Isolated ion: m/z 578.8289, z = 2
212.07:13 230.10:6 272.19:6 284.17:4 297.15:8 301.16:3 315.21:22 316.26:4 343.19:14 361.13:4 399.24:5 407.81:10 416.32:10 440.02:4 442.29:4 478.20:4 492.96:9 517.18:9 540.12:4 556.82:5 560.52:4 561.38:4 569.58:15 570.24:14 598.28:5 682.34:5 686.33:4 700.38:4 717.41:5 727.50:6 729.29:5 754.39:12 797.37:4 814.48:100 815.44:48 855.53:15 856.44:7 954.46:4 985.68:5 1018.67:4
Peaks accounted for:
mz,ion
212.07,b3-H2O
230.10,b3
315.21,a4
343.19,b4
399.24,y3-NH3
407.81,y6^2+
416.32,y3
492.96,y8^2+
569.58,precursor-H2O^2+
700.38,y5-NH3
717.41,y5
797.37,y6-NH3
814.48,y6
815.44,y6 iso1
Peptide: ATGLPWDLRK, almost certain, 99%
Theoretical neutral mass: 1155.6400 Da; Precursor mass error: +2.8 ppm; Share of listed intensity explained: 63%; Bonds covered: 5 of 9; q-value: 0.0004; Precursor neutral mass: 1155.643 Da; Stretches of unproven order: A1-T2, W6-D7, L8-K10

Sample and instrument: Organism of origin: Cutibacterium granulosum DSM 20700. The digesting enzyme was trypsin. Spectra were recorded on Orbitrap Fusion Lumos using CID fragmentation. Low-resolution MS/MS; allow 0.5 m/z on fragment masses.